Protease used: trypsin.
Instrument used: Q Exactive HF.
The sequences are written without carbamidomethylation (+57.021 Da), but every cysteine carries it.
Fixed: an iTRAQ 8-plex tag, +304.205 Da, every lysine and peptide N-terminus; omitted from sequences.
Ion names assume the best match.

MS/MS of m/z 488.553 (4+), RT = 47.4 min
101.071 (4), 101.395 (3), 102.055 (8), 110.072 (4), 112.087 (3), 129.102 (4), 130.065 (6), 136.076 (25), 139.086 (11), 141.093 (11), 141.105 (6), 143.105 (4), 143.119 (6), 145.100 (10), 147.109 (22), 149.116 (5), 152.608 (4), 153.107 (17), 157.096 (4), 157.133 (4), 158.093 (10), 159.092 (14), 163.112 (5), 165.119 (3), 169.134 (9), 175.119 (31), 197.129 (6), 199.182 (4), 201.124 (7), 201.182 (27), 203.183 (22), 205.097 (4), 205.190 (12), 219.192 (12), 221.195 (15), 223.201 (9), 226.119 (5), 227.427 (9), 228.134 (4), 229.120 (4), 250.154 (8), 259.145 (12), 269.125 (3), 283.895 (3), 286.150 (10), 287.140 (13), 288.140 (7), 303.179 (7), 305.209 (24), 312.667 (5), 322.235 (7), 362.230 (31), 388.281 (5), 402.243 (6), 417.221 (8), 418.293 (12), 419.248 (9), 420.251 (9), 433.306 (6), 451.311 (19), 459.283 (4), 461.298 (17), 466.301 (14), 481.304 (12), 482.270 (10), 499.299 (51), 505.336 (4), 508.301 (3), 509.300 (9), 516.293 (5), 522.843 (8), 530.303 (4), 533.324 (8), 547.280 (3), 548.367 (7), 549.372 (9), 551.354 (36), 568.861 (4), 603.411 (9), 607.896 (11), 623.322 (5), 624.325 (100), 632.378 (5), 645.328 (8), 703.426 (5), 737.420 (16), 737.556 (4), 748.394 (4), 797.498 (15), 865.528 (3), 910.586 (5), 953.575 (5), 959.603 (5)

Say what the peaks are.
| m/z | ion |
|---|---|
| 175.119 | y1 +R |
| 303.179 | y2 +Q |
| 402.243 | y3 +V |
| 499.299 | y4 +P |
| 250.154 | y4++ |
| 466.301 | y5++ +K |
| 522.843 | y6++ +I |
| 551.354 | y7++ +G |
| 607.896 | y8++ +L |
| 362.230 | b1 +G |
| 509.300 | b2 +F |
| 624.325 | b3 +D |
| 737.420 | b4 +I |
| 158.093 | y1-NH3 |
| 286.150 | y2-NH3 |
| 482.270 | y4-NH3 |
| 481.304 | a2 |
| 603.411 | int. GIK |
| 101.071 | imm Q |
| 112.087 | imm R-NH3 |
| 305.209 | whole tag |

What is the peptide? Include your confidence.
GFDILGIKPVQR
Match confidence: 99%

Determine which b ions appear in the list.
b1, b2, b3 and b4.

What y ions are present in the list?
y1, y2, y3, y4, y5, y6, y7 and y8.

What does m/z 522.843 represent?
m/z: 522.843 | Ion: y6++ | Description: the last 6 residues (IKPVQR), charge 2+

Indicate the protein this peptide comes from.
Arginine--tRNA ligase, cytoplasmic (RARS1, A0A452FHC1), residues 648 to 659; the same sequence is also encoded elsewhere (other genes: 4).